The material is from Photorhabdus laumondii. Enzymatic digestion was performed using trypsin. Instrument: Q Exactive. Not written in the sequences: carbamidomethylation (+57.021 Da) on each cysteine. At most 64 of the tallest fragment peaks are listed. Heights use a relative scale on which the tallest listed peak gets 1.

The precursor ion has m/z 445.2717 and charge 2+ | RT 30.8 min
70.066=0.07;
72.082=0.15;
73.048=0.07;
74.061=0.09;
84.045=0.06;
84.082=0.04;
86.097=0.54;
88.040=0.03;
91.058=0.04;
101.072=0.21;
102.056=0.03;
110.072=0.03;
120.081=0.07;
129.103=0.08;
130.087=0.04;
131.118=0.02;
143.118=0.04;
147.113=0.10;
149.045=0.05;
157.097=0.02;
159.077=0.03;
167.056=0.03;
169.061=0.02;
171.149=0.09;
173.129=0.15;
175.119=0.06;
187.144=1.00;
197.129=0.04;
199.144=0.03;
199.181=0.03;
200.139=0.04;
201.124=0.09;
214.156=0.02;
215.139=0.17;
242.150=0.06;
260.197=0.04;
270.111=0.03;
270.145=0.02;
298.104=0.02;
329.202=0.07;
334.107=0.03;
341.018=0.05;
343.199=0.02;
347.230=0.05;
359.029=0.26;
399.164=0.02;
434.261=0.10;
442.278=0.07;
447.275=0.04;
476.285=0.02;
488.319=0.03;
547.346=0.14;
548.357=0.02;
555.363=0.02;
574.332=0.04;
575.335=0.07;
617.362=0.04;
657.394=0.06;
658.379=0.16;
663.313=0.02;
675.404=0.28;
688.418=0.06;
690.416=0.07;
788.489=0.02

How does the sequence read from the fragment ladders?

The precursor at m/z 445.2717 with charge 2+ has a neutral mass of 888.529 Da.

With water plus a proton (19.018) as the starting point, the y ladder from the C-terminus reads:
y1 147.113: +128.095 = K
y2 260.197: +113.084 = L/I
y3 347.230: +87.033 = S
y4 434.261: +87.031 = S
y5 547.346: +113.085 = L/I
y6 675.404: +128.058 = Q
y7 788.489: +113.085 = L/I
Subtracting the last y ion from MH+: 101.05 = T

The b series is read from the N-terminus and starts from a proton (1.007):
b2 215.139: +214.132 = perhaps L/I + T (order unknown)
b3 343.199: +128.060 = Q

The matched sequence, TLQLSSLK, has a theoretical mass of 888.528 Da. The ladders do not distinguish L from I.

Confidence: firm
Explained peaks: 74.061 -> a1, 84.045 -> imm(Q-17), 84.082 -> imm(K-17), 86.097 -> imm(L/I), 101.072 -> imm(Q), 129.103 -> y1-18, 130.087 -> y1-17, 147.113 -> y1, 173.129 -> internal LS-28, 187.144 -> a2, 197.129 -> b2-18, 201.124 -> internal LS, 214.156 -> internal LQ-28, 215.139 -> b2, 242.150 -> internal LQ, 260.197 -> y2, 329.202 -> y6-18^2, 343.199 -> b3, 347.230 -> y3, 434.261 -> y4, 547.346 -> y5, 548.357 -> y5 M+1, 657.394 -> y6-18, 658.379 -> y6-17, 675.404 -> y6, 788.489 -> y7